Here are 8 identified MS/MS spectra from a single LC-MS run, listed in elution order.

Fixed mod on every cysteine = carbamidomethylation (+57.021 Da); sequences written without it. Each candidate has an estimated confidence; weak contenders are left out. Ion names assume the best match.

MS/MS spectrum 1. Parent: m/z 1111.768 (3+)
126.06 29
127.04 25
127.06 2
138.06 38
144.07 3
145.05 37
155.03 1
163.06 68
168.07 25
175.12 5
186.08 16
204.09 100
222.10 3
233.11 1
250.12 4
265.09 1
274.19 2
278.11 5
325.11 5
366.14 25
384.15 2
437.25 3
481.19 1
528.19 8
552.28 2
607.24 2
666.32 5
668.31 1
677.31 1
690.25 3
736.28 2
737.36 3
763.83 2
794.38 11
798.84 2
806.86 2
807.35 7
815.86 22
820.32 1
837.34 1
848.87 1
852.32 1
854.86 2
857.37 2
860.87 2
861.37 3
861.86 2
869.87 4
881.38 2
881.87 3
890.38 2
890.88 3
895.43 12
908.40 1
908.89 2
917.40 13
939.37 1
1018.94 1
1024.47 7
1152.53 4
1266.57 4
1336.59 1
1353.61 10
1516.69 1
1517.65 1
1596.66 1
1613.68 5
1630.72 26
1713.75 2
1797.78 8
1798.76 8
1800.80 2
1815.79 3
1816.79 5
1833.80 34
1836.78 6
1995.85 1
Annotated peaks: 175.12 = y1, 274.19 = y2, 437.25 = y3, 552.28 = y4, 666.32 = y5, 737.36 = y6, 794.38 = y7, 895.43 = y8, 1024.47 = y9, 1152.53 = y10, 1266.57 = y11, 1353.61 = y12, 677.31 = y12²⁺, 278.11 = b2, 607.24 = b5, 736.28 = b6, 837.34 = b7, 1336.59 = y12-NH3, 668.31 = y12-H2O²⁺, 820.32 = b7-NH3, 250.12 = a2, 138.06 = ox HexNAc fragment, 144.07 = ox HexNAc fragment, 168.07 = ox HexNAc-2H2O, 186.08 = ox HexNAc-H2O, 204.09 = ox HexNAc, 366.14 = ox HexHexNAc, 528.19 = ox Hex2HexNAc, 815.86 = Y0²⁺, 917.40 = Y1²⁺, 1018.94 = Y2²⁺, 1630.72 = Y0, 1833.80 = Y1
Peptide call: N[+1702.5813]YSNQETGANDYVR (confidence 0.90)
Molecular formula: C131H205N23O77
Bond coverage: 12 of 13
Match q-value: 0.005
Observed mass: 3332.282 Da

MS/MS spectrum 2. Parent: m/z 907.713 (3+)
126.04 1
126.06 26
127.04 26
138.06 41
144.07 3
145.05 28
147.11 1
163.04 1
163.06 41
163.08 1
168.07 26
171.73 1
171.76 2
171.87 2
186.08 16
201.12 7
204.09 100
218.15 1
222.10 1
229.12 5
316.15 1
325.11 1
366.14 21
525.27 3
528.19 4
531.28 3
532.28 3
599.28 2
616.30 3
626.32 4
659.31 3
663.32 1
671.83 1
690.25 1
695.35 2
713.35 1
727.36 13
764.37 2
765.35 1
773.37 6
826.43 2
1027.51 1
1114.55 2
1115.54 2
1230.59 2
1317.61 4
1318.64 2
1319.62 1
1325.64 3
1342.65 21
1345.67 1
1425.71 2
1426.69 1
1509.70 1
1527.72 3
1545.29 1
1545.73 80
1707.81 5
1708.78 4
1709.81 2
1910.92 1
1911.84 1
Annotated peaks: 147.11 = y1, 218.15 = y2, 525.27 = y5, 626.32 = y6, 727.36 = y7, 826.43 = y8, 1027.51 = y10, 1114.55 = y11, 229.12 = b2, 316.15 = b3, 616.30 = b6, 599.28 = b6-NH3, 201.12 = a2, 138.06 = ox HexNAc fragment, 144.07 = ox HexNAc fragment, 168.07 = ox HexNAc-2H2O, 186.08 = ox HexNAc-H2O, 204.09 = ox HexNAc, 366.14 = ox HexHexNAc, 528.19 = ox Hex2HexNAc, 671.83 = Y0²⁺, 773.37 = Y1²⁺, 1342.65 = Y0, 1545.73 = Y1
Peptide call: DLSSN[+1378.4757]VTTGSYAK (confidence 0.90)
Molecular formula: C108H177N17O63
Bond coverage: 8 of 12
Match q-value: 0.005
Observed mass: 2720.117 Da

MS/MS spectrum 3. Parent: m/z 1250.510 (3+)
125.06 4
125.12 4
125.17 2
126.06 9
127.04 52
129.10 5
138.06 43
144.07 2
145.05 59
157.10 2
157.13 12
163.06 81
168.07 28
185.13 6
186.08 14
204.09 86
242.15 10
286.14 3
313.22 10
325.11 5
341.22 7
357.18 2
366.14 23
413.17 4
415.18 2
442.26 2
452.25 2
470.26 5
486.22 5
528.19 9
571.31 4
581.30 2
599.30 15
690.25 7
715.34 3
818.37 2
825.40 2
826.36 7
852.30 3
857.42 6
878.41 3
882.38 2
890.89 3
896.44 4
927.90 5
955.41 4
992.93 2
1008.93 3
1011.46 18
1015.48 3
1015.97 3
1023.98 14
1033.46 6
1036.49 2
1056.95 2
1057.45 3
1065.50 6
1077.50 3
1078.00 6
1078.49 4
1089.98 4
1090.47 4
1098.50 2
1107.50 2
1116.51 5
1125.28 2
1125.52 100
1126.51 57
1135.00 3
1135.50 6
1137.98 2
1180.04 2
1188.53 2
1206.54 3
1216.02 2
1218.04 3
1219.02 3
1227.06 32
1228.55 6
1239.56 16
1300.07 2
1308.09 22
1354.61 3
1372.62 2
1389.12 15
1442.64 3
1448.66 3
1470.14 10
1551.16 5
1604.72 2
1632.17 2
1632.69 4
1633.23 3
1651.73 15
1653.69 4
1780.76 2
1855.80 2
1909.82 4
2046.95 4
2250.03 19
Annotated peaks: 1036.49 = y8, 1448.66 = y12, 185.13 = b2, 242.15 = b3, 341.22 = b4, 470.26 = b5, 599.30 = b6, 825.40 = b8, 896.44 = b9, 1011.46 = b10, 1372.62 = b13, 129.10 = y1-H2O, 452.25 = b5-H2O, 581.30 = b6-H2O, 1354.61 = b13-H2O, 157.13 = a2, 313.22 = a4, 442.26 = a5, 571.31 = a6, 138.06 = ox HexNAc fragment, 144.07 = ox HexNAc fragment, 168.07 = ox HexNAc-2H2O, 186.08 = ox HexNAc-H2O, 204.09 = ox HexNAc, 366.14 = ox HexHexNAc, 528.19 = ox Hex2HexNAc, 818.37 = Y2³⁺, 1023.98 = Y0²⁺, 1125.52 = Y1²⁺, 1227.06 = Y2²⁺, 1308.09 = Y3²⁺, 1389.12 = Y4²⁺, 1470.14 = Y5²⁺, 2046.95 = Y0, 2250.03 = Y1, 157.10 = int. GV, 286.14 = int. GVE, 413.17 = int. PEAD, 415.18 = int. GVEE
Peptide call: AIGVEEPEADPTYYHNN[+1702.5813]K (confidence 0.90)
Molecular formula: C154H237N25O82
Bond coverage: 9 of 17
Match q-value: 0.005
Observed mass: 3748.508 Da

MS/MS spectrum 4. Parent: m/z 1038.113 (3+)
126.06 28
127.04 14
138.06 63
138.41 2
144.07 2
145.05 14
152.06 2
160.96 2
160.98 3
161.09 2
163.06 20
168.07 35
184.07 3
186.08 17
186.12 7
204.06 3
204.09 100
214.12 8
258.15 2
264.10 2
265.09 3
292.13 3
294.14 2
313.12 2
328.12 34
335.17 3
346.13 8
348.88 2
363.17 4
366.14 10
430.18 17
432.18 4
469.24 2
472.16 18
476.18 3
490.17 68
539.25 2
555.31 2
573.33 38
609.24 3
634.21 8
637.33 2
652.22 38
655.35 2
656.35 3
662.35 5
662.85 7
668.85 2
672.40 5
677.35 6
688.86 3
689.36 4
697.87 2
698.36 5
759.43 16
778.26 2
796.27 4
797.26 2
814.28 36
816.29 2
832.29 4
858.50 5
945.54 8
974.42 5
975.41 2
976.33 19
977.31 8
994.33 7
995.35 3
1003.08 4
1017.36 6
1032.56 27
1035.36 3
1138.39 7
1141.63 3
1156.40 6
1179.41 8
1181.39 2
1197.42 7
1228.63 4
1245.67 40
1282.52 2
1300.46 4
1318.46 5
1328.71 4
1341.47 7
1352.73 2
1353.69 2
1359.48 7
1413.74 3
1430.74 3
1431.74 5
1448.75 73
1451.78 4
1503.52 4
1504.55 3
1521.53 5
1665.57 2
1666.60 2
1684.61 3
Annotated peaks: 573.33 = y5, 672.40 = y6, 759.43 = y7, 858.50 = y8, 945.54 = y9, 1032.56 = y10, 214.12 = b2, 258.15 = y2-H2O, 555.31 = y5-H2O, 469.24 = b5-H2O, 655.35 = b7-H2O, 186.12 = a2, 138.06 = ox HexNAc fragment, 144.07 = ox HexNAc fragment, 168.07 = ox HexNAc-2H2O, 186.08 = ox HexNAc-H2O, 204.09 = ox HexNAc, 366.14 = ox HexHexNAc, 1245.67 = Y0, 1448.75 = Y1, 656.35 = b7-H2O isotope
Peptide call: N[+1864.6342]VSSVSVPSLEK with an M+2 precursor (confidence 0.90)
Molecular formula: C123H208N16O75
Bond coverage: 6 of 11
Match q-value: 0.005
Observed mass: 3111.317 Da (M+2 peak)

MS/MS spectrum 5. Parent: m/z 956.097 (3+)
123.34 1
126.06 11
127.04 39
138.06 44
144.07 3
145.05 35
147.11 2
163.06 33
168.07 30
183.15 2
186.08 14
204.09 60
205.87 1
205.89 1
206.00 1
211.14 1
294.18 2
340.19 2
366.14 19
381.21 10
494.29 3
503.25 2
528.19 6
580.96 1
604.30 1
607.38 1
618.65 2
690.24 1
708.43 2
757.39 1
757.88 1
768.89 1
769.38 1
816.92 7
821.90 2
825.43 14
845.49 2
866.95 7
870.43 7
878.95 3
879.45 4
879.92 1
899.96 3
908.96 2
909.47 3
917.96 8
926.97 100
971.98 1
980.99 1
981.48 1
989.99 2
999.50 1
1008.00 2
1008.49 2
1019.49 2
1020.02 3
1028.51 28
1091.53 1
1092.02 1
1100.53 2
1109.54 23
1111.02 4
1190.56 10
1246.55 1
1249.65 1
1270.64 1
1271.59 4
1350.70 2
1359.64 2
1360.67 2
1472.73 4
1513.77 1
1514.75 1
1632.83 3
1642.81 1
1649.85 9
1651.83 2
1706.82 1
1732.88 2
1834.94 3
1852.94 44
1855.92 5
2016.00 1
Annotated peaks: 147.11 = y1, 294.18 = y2, 381.21 = y3, 494.29 = y4, 607.38 = y5, 708.43 = y6, 845.49 = y7, 768.89 = y13²⁺, 211.14 = b2, 340.19 = b3, 503.25 = b4, 604.30 = b5, 183.15 = a2, 138.06 = ox HexNAc fragment, 144.07 = ox HexNAc fragment, 168.07 = ox HexNAc-2H2O, 186.08 = ox HexNAc-H2O, 204.09 = ox HexNAc, 366.14 = ox HexHexNAc, 528.19 = ox Hex2HexNAc, 825.43 = Y0²⁺, 926.97 = Y1²⁺, 1028.51 = Y2²⁺, 1109.54 = Y3²⁺, 1190.56 = Y4²⁺, 1271.59 = Y5²⁺, 1649.85 = Y0, 1852.94 = Y1
Peptide call: LPEYTSN[+1216.4229]HTLISFK (confidence 0.90)
Molecular formula: C122H192N20O58
Bond coverage: 12 of 13
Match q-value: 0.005
Observed mass: 2865.269 Da

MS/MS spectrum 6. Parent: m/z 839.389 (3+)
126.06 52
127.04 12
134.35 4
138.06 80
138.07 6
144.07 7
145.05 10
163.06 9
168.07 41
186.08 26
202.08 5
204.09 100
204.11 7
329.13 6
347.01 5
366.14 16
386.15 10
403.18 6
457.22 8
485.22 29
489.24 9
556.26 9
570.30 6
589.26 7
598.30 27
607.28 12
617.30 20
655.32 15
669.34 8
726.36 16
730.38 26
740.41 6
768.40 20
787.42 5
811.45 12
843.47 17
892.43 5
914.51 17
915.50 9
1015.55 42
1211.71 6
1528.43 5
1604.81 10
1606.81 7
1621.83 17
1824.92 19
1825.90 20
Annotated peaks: 489.24 = y4, 617.30 = y5, 730.38 = y6, 843.47 = y7, 914.51 = y8, 1015.55 = y9, 607.28 = b5, 892.43 = b8, 589.26 = b5-H2O, 138.06 = ox HexNAc fragment, 144.07 = ox HexNAc fragment, 168.07 = ox HexNAc-2H2O, 186.08 = ox HexNAc-H2O, 204.09 = ox HexNAc, 366.14 = ox HexHexNAc, 1621.83 = Y0, 1824.92 = Y1, 202.08 = int. SN
Peptide call: EYSN[+892.3172]ITAILQEQGR with an M+2 precursor (confidence 0.90)
Molecular formula: C103H168N22O50
Bond coverage: 6 of 13
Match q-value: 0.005
Observed mass: 2515.145 Da (M+2 peak)

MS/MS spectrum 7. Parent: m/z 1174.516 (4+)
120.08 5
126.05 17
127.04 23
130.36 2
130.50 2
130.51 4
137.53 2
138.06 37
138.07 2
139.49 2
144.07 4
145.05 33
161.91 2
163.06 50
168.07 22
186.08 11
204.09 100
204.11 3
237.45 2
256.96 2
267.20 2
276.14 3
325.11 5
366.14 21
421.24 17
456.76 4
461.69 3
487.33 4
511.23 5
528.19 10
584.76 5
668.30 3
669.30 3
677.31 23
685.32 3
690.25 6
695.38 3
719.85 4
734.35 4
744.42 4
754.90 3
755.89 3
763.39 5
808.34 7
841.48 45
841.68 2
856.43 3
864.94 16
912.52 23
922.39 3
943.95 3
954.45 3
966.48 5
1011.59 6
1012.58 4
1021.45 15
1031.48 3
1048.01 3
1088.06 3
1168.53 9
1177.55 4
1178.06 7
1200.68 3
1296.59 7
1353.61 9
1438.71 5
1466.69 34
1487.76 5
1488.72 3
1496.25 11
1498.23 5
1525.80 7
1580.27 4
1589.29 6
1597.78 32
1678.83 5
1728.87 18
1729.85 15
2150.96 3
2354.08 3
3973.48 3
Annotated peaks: 487.33 = y4, 744.42 = y7, 841.48 = y8, 421.24 = y8²⁺, 912.52 = y9, 456.76 = y9²⁺, 1011.59 = y10, 1525.80 = y15, 763.39 = y15²⁺, 808.34 = b6, 922.39 = b7, 461.69 = b7²⁺, 1021.45 = b8, 511.23 = b8²⁺, 1168.53 = b9, 584.76 = b9²⁺, 1296.59 = b10, 1353.61 = b11, 677.31 = b11²⁺, 1466.69 = b12, 754.90 = y15-NH3²⁺, 668.30 = b11-H2O²⁺, 1031.48 = b18-H2O²⁺, 138.06 = ox HexNAc fragment, 144.07 = ox HexNAc fragment, 168.07 = ox HexNAc-2H2O, 186.08 = ox HexNAc-H2O, 204.09 = ox HexNAc, 366.14 = ox HexHexNAc, 528.19 = ox Hex2HexNAc, 1496.25 = Y0²⁺, 1597.78 = Y1²⁺, 120.08 = imm F
Peptide call: RDYNCVNVFQGIPDN[+1702.5813]STVAPGAEINIK with an M+1 precursor (confidence 0.90)
Molecular formula: C193H309N39O93S
Bond coverage: 12 of 26
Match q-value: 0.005
Observed mass: 4694.035 Da (M+1 peak)

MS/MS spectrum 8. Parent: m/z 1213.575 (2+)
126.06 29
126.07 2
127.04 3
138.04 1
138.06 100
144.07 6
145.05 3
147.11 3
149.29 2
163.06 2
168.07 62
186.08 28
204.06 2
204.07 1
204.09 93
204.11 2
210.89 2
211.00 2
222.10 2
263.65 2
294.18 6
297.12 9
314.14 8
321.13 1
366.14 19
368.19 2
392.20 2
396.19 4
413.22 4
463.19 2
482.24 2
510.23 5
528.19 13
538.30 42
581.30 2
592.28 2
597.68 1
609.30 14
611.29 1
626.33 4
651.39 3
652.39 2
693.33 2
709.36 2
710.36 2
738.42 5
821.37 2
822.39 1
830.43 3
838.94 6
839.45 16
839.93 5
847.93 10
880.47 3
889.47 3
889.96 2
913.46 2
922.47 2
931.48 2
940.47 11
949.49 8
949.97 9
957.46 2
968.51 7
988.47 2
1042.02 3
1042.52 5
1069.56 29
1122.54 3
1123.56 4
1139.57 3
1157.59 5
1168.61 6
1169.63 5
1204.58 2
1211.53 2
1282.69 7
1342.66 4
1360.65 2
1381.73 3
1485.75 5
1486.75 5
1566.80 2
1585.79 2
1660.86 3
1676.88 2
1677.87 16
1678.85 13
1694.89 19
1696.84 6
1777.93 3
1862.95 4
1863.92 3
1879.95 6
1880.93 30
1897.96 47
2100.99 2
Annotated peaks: 147.11 = y1, 294.18 = y2, 538.30 = y4, 651.39 = y5, 738.42 = y6, 839.45 = y7, 968.51 = y8, 1069.56 = y9, 1168.61 = y10, 1282.69 = y11, 1381.73 = y12, 1566.80 = y14, 314.14 = b3, 413.22 = b4, 626.33 = b6, 957.46 = b9, 1157.59 = b11, 297.12 = b3-NH3, 396.19 = b4-NH3, 510.23 = b5-NH3, 609.30 = b6-NH3, 709.36 = b7-H2O, 710.36 = b7-NH3, 1139.57 = b11-H2O, 138.06 = ox HexNAc fragment, 144.07 = ox HexNAc fragment, 168.07 = ox HexNAc-2H2O, 186.08 = ox HexNAc-H2O, 204.09 = ox HexNAc, 366.14 = ox HexHexNAc, 528.19 = ox Hex2HexNAc, 847.93 = Y0²⁺, 949.49 = Y1²⁺, 1694.89 = Y0, 1897.96 = Y1, 392.20 = int. PFF
Peptide call: QGQVN[+730.2644]VTETSLPFFK with an M+1 precursor (confidence 0.90)
Molecular formula: C105H165N21O44
Bond coverage: 12 of 14
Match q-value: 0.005
Observed mass: 2425.135 Da (M+1 peak)

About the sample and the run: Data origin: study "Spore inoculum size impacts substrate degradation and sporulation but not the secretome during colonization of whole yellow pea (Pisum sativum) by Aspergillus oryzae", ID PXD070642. The study's record names Lathyrus oleraceus and Aspergillus oryzae RIB40. Conditions of this sample: material: aqueous extract of colonized pea; time: 7 days; medium: whole yellow pea (solid-state fermentation). Digestion enzyme: trypsin. Mass spectrometer used: Orbitrap Exploris 480.